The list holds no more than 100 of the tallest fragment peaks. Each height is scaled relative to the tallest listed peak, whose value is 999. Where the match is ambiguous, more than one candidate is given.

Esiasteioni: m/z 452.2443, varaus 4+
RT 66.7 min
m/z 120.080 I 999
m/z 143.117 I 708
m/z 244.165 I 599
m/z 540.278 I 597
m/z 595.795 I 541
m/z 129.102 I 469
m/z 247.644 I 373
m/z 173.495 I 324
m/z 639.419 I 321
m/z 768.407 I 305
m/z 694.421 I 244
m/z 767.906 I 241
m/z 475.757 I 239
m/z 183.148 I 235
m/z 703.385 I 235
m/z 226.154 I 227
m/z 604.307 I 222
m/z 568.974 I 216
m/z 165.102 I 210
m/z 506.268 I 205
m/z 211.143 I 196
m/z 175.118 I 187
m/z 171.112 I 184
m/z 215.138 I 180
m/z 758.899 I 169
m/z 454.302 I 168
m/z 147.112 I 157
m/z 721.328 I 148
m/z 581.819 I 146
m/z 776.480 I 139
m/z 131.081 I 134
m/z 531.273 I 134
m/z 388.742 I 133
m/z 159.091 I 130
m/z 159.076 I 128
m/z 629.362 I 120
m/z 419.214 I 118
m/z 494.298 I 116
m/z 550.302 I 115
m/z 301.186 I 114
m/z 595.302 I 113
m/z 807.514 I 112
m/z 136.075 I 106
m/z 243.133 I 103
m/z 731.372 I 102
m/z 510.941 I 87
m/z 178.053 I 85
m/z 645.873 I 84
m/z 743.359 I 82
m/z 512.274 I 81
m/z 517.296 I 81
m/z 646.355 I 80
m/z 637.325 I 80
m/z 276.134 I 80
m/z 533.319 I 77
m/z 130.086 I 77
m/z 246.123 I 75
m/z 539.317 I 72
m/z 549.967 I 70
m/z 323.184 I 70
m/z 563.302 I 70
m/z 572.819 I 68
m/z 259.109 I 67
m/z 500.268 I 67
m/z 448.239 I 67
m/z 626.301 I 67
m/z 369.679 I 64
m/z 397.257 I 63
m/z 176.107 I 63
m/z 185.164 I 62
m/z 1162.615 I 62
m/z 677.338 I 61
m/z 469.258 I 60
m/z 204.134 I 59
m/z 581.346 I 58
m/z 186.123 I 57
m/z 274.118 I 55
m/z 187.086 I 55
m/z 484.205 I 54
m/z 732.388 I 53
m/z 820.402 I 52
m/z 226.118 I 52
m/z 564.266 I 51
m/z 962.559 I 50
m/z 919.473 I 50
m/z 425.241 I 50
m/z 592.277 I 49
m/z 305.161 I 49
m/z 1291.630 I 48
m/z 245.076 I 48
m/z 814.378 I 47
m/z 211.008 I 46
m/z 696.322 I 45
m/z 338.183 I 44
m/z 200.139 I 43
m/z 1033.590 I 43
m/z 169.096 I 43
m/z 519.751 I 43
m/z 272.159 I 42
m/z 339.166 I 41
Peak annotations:
ion	m/z
y2+	244.165
y1-H2O+	129.102
y6+	639.419
y13++ 13C	768.407
y13++	767.906
y12++	703.385
y2-H2O+	226.154
y15+++	568.974
y13-H2O++	758.899
y4+	454.302
y1+	147.112
y10++	581.819
y7+	776.480
a2+	131.081
y7++	388.742
W immonium	159.091
b2+	159.076
y14+++ 13C	550.302
y11++	645.873
y13+++	512.274
y9++	517.296
y1-NH3+	130.086
y14+++	549.967
int(HGK)	323.184
y10-H2O++	572.819
y10+	1162.615
y12+++	469.258
y8+	962.559
y9+	1033.590
b3+	272.159
Possible peptides:
  TGIEDKEAWHGKPLPK: 0.99
Formula: C82H128N22O24 | Matched intensity: 34% | Backbone bonds with an ion: 13 of 15 | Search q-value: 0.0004 | Source protein: Transketolase (Tkt, P40142) | Measured neutral mass: 1804.948 Da | Termini: one end was not made by the enzyme | Residues the ladder does not order: G11-K12, P13-L14

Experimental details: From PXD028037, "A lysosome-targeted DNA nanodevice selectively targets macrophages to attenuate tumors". The sample was obtained from Mus musculus. Protease for the digest: trypsin. Recorded with HCD fragmentation (instrument: Orbitrap Fusion Lumos).